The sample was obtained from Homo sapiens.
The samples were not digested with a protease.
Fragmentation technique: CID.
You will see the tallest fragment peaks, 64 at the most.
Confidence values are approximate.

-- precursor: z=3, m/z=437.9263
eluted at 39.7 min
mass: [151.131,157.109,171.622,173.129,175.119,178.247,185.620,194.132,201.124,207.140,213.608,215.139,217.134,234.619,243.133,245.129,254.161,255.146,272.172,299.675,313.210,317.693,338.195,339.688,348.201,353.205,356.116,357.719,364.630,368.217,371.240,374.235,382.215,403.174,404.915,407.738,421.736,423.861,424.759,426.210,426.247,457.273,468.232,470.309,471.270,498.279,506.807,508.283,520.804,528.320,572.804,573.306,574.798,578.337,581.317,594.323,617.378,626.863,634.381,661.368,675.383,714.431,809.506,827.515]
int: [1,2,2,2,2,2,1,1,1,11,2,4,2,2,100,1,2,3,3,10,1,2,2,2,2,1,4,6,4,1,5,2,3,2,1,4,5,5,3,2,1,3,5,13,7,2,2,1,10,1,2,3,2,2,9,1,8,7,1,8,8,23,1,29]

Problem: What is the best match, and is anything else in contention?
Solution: RRGDLPFVVPR
Estimated probability: 99%

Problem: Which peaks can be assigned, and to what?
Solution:
157.109 → b2++
175.119 → y1+
185.620 → b3++
217.134 → PF-CO internal
234.619 → b4-NH3++
243.133 → b4++
245.129 → PF internal
254.161 → y2-H2O+
255.146 → y2-NH3+
272.172 → y2+
299.675 → b5++
313.210 → b2+
339.688 → b6-NH3++
348.201 → b6++
353.205 → b3-NH3+
357.719 → y6++
371.240 → y3+
421.736 → b7++
468.232 → b4-NH3+
470.309 → y4+
471.270 → b8++
520.804 → b9++
578.337 → y10++
581.317 → b5-NH3+
617.378 → y5+
714.431 → y6+
827.515 → y7+

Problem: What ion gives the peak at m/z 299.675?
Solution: The identity of the m/z 299.675 peak is b5++: the first 5 residues (RRGDL), charge 2+.